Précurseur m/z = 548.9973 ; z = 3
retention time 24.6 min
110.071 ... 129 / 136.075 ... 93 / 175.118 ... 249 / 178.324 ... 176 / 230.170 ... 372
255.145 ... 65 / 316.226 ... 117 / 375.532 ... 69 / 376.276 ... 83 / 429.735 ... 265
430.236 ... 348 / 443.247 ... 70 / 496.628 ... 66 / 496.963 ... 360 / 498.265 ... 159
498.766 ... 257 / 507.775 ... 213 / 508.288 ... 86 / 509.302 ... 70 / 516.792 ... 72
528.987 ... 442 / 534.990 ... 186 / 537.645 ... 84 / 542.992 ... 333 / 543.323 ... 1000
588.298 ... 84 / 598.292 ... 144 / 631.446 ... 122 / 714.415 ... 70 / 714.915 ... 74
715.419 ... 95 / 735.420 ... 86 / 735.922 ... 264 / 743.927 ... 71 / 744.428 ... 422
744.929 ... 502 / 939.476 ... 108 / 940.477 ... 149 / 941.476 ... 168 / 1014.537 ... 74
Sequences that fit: unidentified
Precursor neutral mass: 1643.970 Da

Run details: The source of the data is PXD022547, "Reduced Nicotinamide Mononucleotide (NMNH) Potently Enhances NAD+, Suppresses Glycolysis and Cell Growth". The biological source of the sample is Homo sapiens. Sample conditions: material: cultured cells. For digestion, trypsin was used. Run on Orbitrap Fusion Lumos, fragmented with HCD.